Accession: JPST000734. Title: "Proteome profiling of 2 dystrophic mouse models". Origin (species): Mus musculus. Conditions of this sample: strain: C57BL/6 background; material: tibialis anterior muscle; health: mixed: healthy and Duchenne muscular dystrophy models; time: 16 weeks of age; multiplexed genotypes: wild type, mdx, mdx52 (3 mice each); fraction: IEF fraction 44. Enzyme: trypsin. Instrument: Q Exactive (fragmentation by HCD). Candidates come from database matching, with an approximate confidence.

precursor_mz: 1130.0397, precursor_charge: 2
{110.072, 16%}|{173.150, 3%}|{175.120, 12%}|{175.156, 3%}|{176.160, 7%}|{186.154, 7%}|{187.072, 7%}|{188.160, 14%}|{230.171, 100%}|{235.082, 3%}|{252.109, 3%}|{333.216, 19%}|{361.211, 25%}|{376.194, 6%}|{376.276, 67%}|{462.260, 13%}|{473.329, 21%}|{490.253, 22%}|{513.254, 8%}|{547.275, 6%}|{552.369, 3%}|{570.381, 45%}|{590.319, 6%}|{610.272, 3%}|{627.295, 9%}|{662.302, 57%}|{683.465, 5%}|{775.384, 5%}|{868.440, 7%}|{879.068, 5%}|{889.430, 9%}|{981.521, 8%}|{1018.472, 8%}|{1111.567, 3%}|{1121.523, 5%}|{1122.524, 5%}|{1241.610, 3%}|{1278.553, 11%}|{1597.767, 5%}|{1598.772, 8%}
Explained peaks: 175.120 [y1 +R]; 376.194 [y3 +SN]; 513.254 [y4 +H]; 627.295 [y5 +N]; 868.440 [y7 +QL]; 981.521 [y8 +I]; 1241.610 [y10 +ME]; 1597.767 [y13 +LNE]; 361.211 [b1 +[TMT6plex]-M]; 490.253 [b2 +E]; 547.275 [b3 +G]; 662.302 [b4 +D]; 775.384 [b5 +L]; 889.430 [b6 +N]; 1018.472 [b7 +E]; 1278.553 [b9 +ME]; 610.272 [y5-17]; 333.216 [a1]; 462.260 [a2]; 1121.523 [parent-17^2]; 187.072 [internal EG]; 252.109 [internal NH]; 110.072 [immonium H]; 230.171 [tag ion]; 1598.772 [y13 iso1]
Peptide candidates:
1. [TMT6plex]-MEGDLNEMEIQLNHSNR: 99%
Formula: C89[13C]4H152N27[15N]O33S2 | Calculated mass: 2258.0623 Da | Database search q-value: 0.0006 | Neutral mass: 2258.065 Da